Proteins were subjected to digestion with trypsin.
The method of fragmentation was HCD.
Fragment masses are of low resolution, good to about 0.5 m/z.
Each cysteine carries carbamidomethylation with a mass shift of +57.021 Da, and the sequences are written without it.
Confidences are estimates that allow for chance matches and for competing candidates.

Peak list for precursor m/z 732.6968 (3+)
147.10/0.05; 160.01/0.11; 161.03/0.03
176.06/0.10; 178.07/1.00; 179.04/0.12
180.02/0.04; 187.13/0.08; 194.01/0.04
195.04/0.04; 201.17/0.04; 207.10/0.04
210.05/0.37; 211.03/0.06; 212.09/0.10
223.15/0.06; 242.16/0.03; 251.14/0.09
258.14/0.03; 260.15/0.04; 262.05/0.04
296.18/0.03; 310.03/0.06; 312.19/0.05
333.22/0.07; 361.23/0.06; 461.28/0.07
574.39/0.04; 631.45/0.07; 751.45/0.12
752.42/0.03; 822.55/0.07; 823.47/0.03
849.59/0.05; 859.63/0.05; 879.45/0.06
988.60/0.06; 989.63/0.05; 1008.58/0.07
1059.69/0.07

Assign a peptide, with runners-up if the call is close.
HLQGSLDAGEEAEEVGLKGEK
How sure: very strong

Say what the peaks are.
| m/z | ion |
|---|---|
| 147.10 | y1 |
| 333.22 | y3 |
| 461.28 | y4 |
| 574.39 | y5 |
| 631.45 | y6 |
| 988.60 | y9 |
| 1059.69 | y10 |
| 251.14 | b2 |
| 751.45 | b7 |
| 822.55 | b8 |
| 879.45 | b9 |
| 1008.58 | b10 |
| 258.14 | y2-H2O |
| 361.23 | b3-H2O |
| 223.15 | a2 |
| 752.42 | b7 iso1 |
| 823.47 | b8 iso1 |
| 989.63 | y9 iso1 |

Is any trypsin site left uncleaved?
The count is 1, after K18.